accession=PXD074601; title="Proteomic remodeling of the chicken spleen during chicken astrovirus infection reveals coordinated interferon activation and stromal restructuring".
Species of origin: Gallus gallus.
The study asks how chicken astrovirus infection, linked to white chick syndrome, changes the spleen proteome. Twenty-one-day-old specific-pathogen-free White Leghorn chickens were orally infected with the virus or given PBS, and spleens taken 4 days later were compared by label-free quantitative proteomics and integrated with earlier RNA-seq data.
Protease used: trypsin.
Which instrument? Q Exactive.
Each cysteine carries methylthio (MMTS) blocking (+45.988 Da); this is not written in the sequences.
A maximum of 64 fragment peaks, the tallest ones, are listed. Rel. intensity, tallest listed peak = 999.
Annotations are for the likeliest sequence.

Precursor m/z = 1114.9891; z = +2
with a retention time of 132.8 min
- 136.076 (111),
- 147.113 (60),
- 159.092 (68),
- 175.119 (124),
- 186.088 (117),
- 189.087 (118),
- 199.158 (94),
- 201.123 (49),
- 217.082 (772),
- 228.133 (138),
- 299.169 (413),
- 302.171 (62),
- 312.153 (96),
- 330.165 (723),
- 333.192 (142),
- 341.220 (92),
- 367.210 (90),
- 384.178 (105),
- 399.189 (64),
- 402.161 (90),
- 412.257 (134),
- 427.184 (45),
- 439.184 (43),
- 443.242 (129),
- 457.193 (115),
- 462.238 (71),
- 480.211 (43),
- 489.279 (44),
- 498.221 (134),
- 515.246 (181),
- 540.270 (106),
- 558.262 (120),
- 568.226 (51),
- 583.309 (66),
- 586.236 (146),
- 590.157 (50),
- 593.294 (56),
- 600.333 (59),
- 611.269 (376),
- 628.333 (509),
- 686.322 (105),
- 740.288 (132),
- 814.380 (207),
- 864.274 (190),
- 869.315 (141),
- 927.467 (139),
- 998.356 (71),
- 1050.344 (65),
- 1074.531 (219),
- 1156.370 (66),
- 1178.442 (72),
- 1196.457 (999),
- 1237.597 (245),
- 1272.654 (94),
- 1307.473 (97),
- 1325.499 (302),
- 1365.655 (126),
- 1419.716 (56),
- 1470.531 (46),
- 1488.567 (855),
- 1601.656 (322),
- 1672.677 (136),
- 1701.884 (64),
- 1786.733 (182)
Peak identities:
  147.113 y1 +K
  333.192 y2 +W
  462.238 y3 +E
  869.315 y6 +EEC
  998.356 y7 +E
  1196.457 y9 +PT
  1325.499 y10 +E
  1488.567 y11 +Y
  1601.656 y12 +I
  1672.677 y13 +A
  1786.733 y14 +N
  217.082 b2 +SE
  330.165 b3 +I
  628.333 b6 +INA
  1178.442 y9-H2O
  312.153 b3-H2O
  540.270 b5-NH3
  189.087 a2
  302.171 a3
  600.333 a6
  186.088 internal NA
  228.133 internal IN
  299.169 internal INA
  341.220 internal IIN
  412.257 internal IINA
  457.193 internal EPTE
  586.236 internal PTEEE
  136.076 imm(Y)
  159.092 imm(W)
Interpretation: SEIINAIYEPTEEECEWK [almost certain, 99%]
Theoretical neutral mass: 2227.9653 Da | Bonds covered: 13 of 17 | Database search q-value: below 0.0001 | Taxon: Gallus gallus | Observed mass: 2227.964 Da